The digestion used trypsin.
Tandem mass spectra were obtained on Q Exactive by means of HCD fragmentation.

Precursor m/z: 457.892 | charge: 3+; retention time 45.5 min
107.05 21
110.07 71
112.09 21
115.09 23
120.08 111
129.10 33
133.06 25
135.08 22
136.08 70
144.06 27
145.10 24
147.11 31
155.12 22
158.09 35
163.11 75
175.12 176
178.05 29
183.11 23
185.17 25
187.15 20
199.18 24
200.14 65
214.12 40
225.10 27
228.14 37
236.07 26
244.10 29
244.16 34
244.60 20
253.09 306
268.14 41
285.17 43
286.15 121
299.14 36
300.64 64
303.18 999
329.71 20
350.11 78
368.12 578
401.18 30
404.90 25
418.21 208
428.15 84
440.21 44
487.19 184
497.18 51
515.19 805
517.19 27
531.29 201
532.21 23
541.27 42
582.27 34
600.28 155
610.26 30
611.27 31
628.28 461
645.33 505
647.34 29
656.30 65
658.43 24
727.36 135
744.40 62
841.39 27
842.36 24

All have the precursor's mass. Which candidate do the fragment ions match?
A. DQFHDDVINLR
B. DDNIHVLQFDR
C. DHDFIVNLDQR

C, which is DHDFIVNLDQR. Counting the matched b and y ions gives 1 for A, 1 for B and 11 for C.

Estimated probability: 99%
Fragment matches:
* 175.12 = y1+ +R
* 303.18 = y2+ +Q
* 418.21 = y3+ +D
* 531.29 = y4+ +L
* 645.33 = y5+ +N
* 744.40 = y6+ +V
* 253.09 = b2+ +DH
* 368.12 = b3+ +D
* 515.19 = b4+ +F
* 628.28 = b5+ +I
* 841.39 = b7+ +VN
* 158.09 = y1-NH3+
* 285.17 = y2-H2O+
* 286.15 = y2-NH3+
* 401.18 = y3-NH3+
* 350.11 = b3-H2O+
* 497.18 = b4-H2O+
* 610.26 = b5-H2O+
* 225.10 = a2+
* 487.19 = a4+
* 600.28 = a5+
* 200.14 = int NL-CO
* 214.12 = int VN
* 228.14 = int NL
* 110.07 = H immonium
* 112.09 = R-NH3 immonium
* 120.08 = F immonium